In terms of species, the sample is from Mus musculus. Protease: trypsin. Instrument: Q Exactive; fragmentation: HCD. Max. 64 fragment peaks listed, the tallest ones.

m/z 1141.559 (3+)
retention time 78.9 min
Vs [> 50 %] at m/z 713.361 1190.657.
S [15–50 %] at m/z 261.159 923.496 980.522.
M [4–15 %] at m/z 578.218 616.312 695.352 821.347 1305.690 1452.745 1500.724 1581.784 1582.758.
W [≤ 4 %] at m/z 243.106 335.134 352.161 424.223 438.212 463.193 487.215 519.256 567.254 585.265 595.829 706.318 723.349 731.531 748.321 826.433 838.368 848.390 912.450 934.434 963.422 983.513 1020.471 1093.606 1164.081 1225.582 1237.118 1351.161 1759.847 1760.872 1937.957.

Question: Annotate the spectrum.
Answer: 519.256 [y4], 616.312 [y5], 713.361 [y6], 826.433 [y7], 923.496 [y8], 980.522 [y9], 1093.606 [y10], 1190.657 [y11], 595.829 [y11++], 1305.690 [y12], 1452.745 [y13], 1581.784 [y14], 1937.957 [y16], 261.159 [b2], 424.223 [b3], 723.349 [b6], 838.368 [b7], 695.352 [y6-H2O], 706.318 [b6-NH3], 821.347 [b7-NH3], 934.434 [b8-NH3], 912.450 [b15-H2O++], 243.106 [internal-NQ], 335.134 [internal-YGN], 438.212 [internal-PPGW], 463.193 [internal-YGNQ], 567.254 [internal-PPGWE]

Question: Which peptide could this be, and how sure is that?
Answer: FIYGNQDLFATSQNK[+114.0429]EFDPLGPLPPGWEK - 99%

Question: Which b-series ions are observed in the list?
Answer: b2, b3, b6 and b7.

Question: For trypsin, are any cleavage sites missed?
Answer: Missed cleavages: none.

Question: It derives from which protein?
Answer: E3 ubiquitin-protein ligase Itchy (Itch, Q8C863), residues 379 to 407.